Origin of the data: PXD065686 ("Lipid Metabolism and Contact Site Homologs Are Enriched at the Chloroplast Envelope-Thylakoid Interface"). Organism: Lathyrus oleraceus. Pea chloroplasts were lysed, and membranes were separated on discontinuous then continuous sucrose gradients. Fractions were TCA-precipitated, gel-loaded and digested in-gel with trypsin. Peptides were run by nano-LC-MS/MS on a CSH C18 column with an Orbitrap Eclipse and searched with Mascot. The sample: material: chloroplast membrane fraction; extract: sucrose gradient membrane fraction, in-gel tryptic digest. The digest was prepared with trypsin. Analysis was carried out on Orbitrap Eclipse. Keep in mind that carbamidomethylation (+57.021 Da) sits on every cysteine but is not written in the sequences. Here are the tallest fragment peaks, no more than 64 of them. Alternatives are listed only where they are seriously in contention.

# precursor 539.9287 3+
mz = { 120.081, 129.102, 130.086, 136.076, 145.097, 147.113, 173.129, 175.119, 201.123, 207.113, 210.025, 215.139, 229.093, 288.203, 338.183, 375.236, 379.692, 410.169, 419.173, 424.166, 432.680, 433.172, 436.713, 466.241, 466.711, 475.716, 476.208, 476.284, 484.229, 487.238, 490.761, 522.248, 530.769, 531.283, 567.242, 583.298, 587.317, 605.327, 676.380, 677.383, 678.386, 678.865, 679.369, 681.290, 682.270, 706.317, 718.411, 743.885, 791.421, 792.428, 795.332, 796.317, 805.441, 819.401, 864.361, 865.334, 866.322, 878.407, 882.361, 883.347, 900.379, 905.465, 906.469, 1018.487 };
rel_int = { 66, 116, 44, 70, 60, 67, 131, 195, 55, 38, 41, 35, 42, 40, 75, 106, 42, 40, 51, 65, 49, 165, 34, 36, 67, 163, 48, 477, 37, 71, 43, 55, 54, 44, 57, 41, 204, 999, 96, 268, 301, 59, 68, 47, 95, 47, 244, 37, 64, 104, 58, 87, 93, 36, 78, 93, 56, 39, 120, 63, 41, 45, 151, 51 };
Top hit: QPKDDDNSLETSLR - firm, 99%
Mods: none | Chemical formula: C65H108N20O28 | Precursor error: +0.0 ppm | Matched intensity: 48% | Cleavages seen: 7 of 13 | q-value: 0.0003 | Observed mass: 1616.764 Da | Stretches of unproven order: Q1-N7
Fragment ions: 175.119 = y_1 +R, 288.203 = y_2 +L, 375.236 = y_3 +S, 476.284 = y_4 +T, 605.327 = y_5 +E, 718.411 = y_6 +L, 805.441 = y_7 +S, 900.379 = b_8, 587.317 = y_5-H2O, 567.242 = b_5-NH3, 681.290 = b_6-H2O, 682.270 = b_6-NH3, 795.332 = b_7-H2O, 796.317 = b_7-NH3, 882.361 = b_8-H2O, 883.347 = b_8-NH3, 173.129 = internal SL-CO, 201.123 = internal SL